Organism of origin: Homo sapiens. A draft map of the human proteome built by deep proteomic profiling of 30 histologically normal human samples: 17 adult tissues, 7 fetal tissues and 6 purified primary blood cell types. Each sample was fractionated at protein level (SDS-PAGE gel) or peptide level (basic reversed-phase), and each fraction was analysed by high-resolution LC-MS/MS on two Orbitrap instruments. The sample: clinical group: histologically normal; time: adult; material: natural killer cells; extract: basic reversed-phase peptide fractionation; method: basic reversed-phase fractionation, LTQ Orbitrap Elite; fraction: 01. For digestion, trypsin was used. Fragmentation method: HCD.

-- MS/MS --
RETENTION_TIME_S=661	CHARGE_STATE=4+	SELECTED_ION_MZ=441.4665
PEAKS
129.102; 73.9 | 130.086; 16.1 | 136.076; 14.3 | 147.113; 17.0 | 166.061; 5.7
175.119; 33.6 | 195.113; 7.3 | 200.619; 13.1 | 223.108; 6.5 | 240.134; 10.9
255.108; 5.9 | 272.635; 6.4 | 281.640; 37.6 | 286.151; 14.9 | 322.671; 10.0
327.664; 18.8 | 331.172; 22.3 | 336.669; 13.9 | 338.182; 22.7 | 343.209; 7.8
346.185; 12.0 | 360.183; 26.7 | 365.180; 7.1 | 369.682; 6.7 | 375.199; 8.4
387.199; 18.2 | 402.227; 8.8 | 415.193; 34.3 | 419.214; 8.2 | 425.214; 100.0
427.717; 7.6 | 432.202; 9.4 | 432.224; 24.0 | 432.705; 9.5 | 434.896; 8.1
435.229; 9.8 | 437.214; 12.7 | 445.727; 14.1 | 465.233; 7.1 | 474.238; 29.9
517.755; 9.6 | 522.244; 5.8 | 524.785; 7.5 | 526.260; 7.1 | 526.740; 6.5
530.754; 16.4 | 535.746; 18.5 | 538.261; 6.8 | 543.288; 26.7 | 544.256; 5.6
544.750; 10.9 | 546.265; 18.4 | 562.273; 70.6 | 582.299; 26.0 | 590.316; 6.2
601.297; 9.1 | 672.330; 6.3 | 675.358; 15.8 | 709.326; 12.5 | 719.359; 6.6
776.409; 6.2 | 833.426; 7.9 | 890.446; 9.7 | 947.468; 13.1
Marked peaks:
175.119 → y(1)
338.182 → y(2)
425.214 → y(3)
562.273 → y(4)
281.640 → y(4)++
675.358 → y(5)
776.409 → y(6)
833.426 → y(7)
890.446 → y(8)
445.727 → y(8)++
947.468 → y(9)
474.238 → y(9)++
517.755 → y(10)++
546.265 → y(11)++
286.151 → b(2)
415.193 → b(3)
543.288 → b(4)
672.330 → b(5)
336.669 → b(5)++
365.180 → b(6)++
544.750 → b(11)++
601.297 → b(12)++
544.256 → y(4)-H2O
272.635 → y(4)-H2O++
465.233 → y(9)-H2O++
526.260 → b(4)-NH3
327.664 → b(5)-H2O++
535.746 → b(11)-H2O++
387.199 → a(3)
136.076 → imm Y
Shortlist:
1) REEKEGSGGGTLHSYR	0.99
PTMs: none
Monoisotopic mass: 1761.8394 Da
Precursor error: -1.4 ppm
Source protein: Signal-induced proliferation-associated protein 1 (SIPA1, Q96FS4)
Neutral mass: 1761.837 Da
Order not fixed by the main ion series: R1-E2